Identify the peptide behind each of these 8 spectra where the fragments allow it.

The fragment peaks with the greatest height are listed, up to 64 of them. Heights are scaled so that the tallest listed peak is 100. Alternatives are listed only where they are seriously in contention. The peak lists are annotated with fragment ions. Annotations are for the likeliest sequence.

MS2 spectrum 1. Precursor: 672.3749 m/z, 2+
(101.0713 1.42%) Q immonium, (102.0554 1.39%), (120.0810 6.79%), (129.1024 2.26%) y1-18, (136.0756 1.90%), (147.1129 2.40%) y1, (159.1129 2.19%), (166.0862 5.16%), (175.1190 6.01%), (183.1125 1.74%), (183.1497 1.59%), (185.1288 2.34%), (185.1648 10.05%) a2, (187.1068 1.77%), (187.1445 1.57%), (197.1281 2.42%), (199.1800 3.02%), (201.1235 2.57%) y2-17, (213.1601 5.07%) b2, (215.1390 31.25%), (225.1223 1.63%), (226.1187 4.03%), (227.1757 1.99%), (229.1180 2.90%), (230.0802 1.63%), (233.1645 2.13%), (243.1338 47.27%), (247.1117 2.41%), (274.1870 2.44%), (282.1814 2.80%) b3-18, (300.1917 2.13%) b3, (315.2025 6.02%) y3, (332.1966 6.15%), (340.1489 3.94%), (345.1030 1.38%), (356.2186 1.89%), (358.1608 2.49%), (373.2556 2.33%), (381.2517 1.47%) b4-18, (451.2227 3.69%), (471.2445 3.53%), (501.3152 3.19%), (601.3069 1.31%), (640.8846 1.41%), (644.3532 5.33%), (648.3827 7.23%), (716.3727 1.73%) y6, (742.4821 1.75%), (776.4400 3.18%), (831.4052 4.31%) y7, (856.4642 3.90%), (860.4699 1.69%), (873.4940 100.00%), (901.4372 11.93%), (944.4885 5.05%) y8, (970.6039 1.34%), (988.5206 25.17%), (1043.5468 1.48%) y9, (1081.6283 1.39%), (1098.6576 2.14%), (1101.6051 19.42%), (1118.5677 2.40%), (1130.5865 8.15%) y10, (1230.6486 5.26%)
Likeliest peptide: LVSVLDC(cam)LQPAK at M+1 (prob. 90%)

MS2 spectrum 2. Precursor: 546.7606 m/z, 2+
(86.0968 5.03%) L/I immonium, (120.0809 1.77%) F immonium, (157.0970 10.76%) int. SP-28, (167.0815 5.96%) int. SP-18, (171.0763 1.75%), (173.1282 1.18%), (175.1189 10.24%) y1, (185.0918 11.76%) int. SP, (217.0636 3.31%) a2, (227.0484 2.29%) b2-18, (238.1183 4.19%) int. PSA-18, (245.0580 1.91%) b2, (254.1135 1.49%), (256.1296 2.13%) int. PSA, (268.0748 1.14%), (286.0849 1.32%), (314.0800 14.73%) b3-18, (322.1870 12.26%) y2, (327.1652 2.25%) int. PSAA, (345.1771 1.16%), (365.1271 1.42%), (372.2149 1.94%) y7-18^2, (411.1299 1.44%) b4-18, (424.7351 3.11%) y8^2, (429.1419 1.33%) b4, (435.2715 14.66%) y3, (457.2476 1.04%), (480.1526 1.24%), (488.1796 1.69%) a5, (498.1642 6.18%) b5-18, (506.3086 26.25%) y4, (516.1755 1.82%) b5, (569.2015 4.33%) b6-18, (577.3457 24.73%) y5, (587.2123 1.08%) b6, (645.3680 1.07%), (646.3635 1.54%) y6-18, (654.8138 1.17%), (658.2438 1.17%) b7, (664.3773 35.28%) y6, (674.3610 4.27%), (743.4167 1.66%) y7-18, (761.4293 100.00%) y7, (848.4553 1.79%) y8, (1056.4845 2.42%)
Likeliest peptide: C(pyrocam)TSPSAALFR (prob. 75%)

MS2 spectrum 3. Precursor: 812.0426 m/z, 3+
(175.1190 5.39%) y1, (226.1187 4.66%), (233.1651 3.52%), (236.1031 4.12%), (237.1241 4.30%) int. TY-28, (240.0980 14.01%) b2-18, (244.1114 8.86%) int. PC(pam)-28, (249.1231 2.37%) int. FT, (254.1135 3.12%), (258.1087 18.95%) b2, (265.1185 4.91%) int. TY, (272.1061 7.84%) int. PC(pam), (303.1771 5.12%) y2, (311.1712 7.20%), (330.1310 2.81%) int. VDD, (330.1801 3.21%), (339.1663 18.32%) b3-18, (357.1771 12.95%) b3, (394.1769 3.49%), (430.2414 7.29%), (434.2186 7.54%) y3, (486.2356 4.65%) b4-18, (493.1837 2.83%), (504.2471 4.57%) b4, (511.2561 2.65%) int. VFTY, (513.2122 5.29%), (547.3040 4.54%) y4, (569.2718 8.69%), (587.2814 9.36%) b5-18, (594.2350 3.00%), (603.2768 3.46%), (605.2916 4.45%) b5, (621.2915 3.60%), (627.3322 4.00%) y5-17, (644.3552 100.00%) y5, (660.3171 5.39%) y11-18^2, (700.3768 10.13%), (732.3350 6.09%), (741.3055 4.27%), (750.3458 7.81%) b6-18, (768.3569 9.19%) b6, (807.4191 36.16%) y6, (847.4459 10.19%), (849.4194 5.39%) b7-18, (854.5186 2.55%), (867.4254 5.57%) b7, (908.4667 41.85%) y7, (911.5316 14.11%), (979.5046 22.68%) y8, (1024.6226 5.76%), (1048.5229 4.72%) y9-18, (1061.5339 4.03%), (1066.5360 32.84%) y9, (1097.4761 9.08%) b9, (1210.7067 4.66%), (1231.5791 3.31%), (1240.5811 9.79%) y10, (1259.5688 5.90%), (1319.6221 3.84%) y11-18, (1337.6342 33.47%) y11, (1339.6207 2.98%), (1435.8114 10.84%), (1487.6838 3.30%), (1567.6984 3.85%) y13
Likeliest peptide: EQVFTYVDDPC(pam)SATYPLMQR (prob. 90%)

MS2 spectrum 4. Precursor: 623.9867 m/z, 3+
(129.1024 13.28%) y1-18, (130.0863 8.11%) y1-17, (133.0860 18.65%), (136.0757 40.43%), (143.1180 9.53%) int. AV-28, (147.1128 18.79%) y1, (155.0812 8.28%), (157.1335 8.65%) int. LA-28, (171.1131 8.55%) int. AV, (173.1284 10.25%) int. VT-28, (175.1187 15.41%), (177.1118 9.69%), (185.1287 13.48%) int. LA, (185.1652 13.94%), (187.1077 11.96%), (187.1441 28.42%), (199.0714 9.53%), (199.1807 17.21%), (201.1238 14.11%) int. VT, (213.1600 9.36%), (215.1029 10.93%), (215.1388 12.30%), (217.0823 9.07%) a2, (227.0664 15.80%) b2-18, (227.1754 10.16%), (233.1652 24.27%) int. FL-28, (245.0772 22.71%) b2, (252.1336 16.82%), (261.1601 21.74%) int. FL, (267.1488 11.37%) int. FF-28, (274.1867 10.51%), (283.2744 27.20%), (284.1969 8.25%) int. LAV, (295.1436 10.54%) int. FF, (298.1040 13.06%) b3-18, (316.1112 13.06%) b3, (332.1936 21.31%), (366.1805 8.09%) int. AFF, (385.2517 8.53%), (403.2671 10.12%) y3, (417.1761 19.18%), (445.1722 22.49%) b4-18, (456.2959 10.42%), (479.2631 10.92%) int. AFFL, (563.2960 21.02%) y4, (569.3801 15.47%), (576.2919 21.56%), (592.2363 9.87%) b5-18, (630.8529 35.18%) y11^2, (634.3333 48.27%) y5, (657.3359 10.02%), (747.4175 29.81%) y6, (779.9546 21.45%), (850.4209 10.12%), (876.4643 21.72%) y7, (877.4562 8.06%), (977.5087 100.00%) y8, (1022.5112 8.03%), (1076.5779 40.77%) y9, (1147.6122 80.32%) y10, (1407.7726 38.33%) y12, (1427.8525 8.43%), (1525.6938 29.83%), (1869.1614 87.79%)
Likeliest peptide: EDAFFLAVTELAC(cam)AK(cam)K (prob. 75%)

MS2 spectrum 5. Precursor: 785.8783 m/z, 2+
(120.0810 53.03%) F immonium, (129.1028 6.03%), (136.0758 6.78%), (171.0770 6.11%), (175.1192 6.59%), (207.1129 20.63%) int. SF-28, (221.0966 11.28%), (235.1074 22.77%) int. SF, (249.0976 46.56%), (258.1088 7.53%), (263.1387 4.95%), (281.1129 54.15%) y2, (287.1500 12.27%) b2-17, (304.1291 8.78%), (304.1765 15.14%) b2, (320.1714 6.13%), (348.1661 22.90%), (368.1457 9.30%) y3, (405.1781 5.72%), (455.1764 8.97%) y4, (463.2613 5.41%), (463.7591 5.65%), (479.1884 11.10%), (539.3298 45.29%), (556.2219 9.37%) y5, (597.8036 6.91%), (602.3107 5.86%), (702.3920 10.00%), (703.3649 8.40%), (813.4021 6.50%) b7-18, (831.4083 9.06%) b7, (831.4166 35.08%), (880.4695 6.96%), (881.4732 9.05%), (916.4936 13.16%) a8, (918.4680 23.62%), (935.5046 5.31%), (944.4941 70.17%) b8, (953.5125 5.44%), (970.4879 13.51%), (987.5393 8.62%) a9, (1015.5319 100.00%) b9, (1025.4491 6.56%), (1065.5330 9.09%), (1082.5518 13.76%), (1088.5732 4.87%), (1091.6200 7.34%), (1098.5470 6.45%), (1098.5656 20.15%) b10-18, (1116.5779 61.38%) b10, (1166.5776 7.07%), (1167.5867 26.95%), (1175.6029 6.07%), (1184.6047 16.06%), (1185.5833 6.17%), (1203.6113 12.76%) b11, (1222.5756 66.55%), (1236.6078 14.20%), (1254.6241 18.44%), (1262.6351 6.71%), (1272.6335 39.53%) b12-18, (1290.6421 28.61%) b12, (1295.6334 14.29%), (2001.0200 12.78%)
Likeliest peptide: FRPNSTQLATSSFD (prob. 99%)

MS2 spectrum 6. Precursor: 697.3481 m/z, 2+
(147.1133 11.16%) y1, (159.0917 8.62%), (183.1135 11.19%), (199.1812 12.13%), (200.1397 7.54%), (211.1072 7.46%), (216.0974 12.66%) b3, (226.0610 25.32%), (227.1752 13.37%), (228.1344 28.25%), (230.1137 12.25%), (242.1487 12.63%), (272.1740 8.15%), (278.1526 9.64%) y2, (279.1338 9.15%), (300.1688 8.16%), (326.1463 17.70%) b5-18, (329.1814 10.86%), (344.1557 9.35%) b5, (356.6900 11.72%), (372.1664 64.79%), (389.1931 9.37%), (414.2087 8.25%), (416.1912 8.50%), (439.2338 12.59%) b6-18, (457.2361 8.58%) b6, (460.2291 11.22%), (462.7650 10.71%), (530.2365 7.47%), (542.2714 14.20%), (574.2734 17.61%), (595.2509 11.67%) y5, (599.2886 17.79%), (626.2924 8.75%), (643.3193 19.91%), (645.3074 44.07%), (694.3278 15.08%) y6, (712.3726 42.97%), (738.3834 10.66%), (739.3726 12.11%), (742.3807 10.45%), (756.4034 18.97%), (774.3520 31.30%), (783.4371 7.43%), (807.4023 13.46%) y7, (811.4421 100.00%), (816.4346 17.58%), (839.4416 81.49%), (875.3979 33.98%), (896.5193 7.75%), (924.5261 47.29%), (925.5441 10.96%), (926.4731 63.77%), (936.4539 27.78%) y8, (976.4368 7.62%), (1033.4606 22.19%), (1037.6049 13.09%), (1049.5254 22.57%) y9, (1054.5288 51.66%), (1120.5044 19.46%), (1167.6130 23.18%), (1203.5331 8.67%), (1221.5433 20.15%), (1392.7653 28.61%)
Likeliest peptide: GGTGALELVAMDMK at M+1 (prob. 90%)

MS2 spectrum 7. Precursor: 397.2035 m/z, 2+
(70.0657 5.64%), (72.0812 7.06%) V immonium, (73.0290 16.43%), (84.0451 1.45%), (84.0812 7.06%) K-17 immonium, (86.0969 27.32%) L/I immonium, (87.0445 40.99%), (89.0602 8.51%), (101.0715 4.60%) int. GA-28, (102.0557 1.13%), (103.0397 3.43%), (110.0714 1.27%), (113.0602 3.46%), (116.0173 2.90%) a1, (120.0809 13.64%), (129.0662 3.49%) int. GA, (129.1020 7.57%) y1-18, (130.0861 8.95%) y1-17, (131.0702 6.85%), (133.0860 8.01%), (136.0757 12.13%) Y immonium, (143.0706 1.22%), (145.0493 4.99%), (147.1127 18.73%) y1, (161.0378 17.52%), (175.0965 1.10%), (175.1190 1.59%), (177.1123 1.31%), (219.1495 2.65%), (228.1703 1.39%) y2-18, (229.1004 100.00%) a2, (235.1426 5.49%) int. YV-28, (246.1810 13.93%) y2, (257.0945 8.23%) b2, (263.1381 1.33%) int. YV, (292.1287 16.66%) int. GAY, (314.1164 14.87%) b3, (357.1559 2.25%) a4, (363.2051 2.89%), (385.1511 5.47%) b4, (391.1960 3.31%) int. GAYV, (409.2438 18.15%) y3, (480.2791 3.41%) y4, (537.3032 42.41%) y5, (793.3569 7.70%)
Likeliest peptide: C(pyrocam)IGAYVK (prob. 75%)

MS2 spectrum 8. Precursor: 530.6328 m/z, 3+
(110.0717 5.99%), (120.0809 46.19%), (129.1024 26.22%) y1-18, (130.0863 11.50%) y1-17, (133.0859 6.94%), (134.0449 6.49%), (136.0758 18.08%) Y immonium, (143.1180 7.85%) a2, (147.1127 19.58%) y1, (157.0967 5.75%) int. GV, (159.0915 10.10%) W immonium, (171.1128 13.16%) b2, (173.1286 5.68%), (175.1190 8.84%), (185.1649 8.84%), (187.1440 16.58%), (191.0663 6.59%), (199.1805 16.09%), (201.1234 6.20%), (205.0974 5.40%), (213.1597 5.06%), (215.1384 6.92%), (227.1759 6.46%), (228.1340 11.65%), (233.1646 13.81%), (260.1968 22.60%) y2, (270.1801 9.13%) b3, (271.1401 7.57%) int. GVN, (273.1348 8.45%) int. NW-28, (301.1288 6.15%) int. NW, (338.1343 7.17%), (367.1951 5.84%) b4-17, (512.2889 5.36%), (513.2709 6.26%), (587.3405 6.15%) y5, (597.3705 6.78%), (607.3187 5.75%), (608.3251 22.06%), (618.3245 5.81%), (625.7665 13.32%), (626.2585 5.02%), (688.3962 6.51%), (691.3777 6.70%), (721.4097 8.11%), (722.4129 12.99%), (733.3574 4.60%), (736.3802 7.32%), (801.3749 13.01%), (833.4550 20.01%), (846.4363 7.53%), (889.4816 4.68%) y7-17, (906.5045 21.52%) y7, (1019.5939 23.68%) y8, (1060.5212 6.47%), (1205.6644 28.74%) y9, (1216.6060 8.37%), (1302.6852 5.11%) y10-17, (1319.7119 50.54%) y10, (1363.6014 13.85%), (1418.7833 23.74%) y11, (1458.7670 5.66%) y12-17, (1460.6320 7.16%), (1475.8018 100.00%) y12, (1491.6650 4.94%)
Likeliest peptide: LGVNWLYRPTELK at M+1 (prob. 99%)

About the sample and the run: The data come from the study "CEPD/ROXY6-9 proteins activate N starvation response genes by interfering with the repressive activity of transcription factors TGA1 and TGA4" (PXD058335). This sample is of Arabidopsis thaliana origin. Protein cleavage by trypsin. Acquired on Q Exactive HF. Fragment m/z values are singly charged equivalents where a charge could be assigned, and as recorded otherwise.